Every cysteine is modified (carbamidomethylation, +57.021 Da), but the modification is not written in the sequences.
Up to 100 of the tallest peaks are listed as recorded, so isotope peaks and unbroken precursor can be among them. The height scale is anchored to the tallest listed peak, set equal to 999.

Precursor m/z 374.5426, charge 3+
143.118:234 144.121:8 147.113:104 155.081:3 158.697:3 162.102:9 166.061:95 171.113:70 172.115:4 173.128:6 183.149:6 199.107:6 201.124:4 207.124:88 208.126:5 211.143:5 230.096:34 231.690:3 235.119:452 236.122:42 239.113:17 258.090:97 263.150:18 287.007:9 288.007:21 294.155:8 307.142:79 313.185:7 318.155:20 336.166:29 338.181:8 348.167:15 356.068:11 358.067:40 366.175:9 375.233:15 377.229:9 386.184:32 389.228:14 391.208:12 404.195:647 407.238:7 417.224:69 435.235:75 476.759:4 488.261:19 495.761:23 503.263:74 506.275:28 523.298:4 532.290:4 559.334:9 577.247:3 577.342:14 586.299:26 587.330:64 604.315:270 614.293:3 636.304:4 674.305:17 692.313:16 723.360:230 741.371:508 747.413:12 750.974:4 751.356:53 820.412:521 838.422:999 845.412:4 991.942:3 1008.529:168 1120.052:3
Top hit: IGLPHTVPCK (almost certain)
Modified residues: only the fixed ones
Formula: C50H84N14O13S
Precursor error: -0.3 ppm
Matched intensity: 89%
Protein's organism: Caenorhabditis elegans
Neutral mass: 1120.606 Da
Stretches of unproven order: none
Labelled peaks:
147.113  y1
307.142  y2
404.195  y3
503.263  y4
604.315  y5
741.371  y6
838.422  y7
1008.529  y9
171.113  b2
488.261  b9++
386.184  y3-H2O
586.299  y5-H2O
723.360  y6-H2O
820.412  y7-H2O
495.761  y9-H2O++
143.118  a2
173.128  internal TV-CO
183.149  internal LP-CO
201.124  internal TV
207.124  internal PH-CO
211.143  internal LP
230.096  internal PC-CO
235.119  internal PH
239.113  internal HT
258.090  internal PC
318.155  internal PHT-H2O
336.166  internal PHT
338.181  internal HTV
435.235  internal PHTV
532.290  internal PHTVP
144.121  a2 iso1
172.115  b2 iso1
208.126  internal PH-CO iso1
236.122  internal PH iso1

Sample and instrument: The biological material was derived from Caenorhabditis elegans. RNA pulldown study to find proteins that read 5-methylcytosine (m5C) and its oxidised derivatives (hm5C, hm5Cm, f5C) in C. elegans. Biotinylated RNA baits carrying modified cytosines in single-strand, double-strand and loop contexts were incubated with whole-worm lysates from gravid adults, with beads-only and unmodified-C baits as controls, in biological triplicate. Experimental condition: material: whole worm lysate, RNA bait pulldown; time: gravid adult; medium: NGM plates with E. coli HB101. Protein cleavage by trypsin. For these measurements the instrument was Q Exactive. Fragment peaks have been charge-reduced to 1+ wherever their charge could be determined.